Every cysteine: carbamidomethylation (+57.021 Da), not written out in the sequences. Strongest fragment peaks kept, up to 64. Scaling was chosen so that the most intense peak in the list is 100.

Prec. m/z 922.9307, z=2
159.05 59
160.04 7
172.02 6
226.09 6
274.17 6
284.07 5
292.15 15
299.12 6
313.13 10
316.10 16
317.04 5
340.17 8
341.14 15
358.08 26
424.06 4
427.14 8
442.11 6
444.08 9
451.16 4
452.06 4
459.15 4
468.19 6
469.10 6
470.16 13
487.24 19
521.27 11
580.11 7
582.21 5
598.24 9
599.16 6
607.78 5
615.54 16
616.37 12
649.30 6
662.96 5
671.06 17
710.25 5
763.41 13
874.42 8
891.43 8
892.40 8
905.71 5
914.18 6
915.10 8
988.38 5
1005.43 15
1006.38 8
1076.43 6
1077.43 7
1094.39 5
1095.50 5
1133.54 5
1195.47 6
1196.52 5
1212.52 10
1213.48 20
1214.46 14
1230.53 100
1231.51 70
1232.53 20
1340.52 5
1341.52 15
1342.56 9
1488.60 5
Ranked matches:
1) GNWEQPQNQNQTQHK(+8), 99%
Chemical formula: C70[13C]6H113N25[15N]2O27
Error: +1.5 ppm
Explained intensity: 66%
Backbone bonds with an ion: 11 of 14
Measured neutral mass: 1843.847 Da
Stretches of unproven order: G1-N2, T12-Q13, H14-K15
Assignments:
159.05 59 imm W
160.04 7 ?
172.02 6 b2
226.09 6 ?
274.17 6 y2-H2O
284.07 5 ?
292.15 15 y2
299.12 6 ?
313.13 10 ?
316.10 16 ?
317.04 5 ?
340.17 8 b3-H2O
341.14 15 b3-NH3
358.08 26 b3
424.06 4 ?
427.14 8 ?
442.11 6 ?
444.08 9 ?
451.16 4 ?
452.06 4 ?
459.15 4 a4
468.19 6 ?
469.10 6 b4-H2O
470.16 13 b4-NH3
487.24 19 b4
521.27 11 y4
580.11 7 ?
582.21 5 ?
598.24 9 b5-NH3
599.16 6 ?
607.78 5 ?
615.54 16 ?
616.37 12 ?
649.30 6 y5
662.96 5 ?
671.06 17 ?
710.25 5 ?
763.41 13 y6
874.42 8 y7-NH3
891.43 8 y7
892.40 8 ?
905.71 5 ?
914.18 6 ?
915.10 8 ?
988.38 5 y8-NH3
1005.43 15 y8
1006.38 8 y8 isotope
1076.43 6 ?
1077.43 7 ?
1094.39 5 ?
1095.50 5 ?
1133.54 5 y9
1195.47 6 ?
1196.52 5 b10
1212.52 10 y10-H2O
1213.48 20 y10-NH3
1214.46 14 y10-NH3 isotope
1230.53 100 y10
1231.51 70 y10 isotope
1232.53 20 ?
1340.52 5 ?
1341.52 15 y11-NH3
1342.56 9 y11-NH3 isotope
1488.60 5 ?

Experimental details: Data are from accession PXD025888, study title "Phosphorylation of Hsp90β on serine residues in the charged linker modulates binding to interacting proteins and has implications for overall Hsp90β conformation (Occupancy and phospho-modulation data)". Species of origin: Homo sapiens. The instrument was Orbitrap Fusion. Expect fragment mass errors of up to 0.5 m/z.